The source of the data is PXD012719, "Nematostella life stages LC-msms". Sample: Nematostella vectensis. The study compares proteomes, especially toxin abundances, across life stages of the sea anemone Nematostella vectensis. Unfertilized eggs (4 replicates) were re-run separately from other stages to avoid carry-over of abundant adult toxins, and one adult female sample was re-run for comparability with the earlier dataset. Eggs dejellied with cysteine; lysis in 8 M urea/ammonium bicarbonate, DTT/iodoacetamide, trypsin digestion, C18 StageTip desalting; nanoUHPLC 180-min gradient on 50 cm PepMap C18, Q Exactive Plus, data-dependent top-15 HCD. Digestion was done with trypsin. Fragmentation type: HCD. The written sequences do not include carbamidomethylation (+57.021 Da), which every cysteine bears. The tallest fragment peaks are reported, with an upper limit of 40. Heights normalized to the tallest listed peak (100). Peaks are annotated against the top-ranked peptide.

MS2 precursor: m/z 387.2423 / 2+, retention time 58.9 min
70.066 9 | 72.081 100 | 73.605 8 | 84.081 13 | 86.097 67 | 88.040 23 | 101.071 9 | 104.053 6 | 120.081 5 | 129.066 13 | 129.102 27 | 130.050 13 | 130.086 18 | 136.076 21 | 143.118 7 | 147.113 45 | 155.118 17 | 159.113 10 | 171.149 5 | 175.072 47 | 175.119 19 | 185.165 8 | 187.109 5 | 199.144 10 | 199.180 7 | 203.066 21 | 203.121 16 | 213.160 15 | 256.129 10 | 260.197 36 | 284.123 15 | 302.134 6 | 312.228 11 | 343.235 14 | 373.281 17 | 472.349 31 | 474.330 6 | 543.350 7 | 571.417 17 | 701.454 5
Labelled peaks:
- 72.081: Imm-V
- 86.097: Imm-L/I
- 175.072: a2
- 147.113: y1
- 260.197: y2
- 472.349: y4
- 129.102: y1-H2O
- 88.040: a1
- 203.066: b2
- 130.086: y1-NH3
- 571.417: y5
- 373.281: y3
- 213.160: VI internal
- 284.123: b3-H2O
- 84.081: Imm-K-NH3
- 312.228: VVI internal
- 199.144: VV internal
- 159.113: SV-CO internal
- 185.165: VI-CO internal
- 302.134: b3
- 187.109: SV internal
- 171.149: VV-CO internal
Candidates:
- DSVVIIK (confidence 99%)
Molecular formula: C35H64N8O11
Calculated mass: 772.4695 Da
Precursor error: +0.8 ppm
Intensity explained: 74%
Bonds covered: 5 of 6
Organism: Nematostella vectensis
Precursor neutral mass: 772.470 Da
Residues the ladder does not order: D1-S2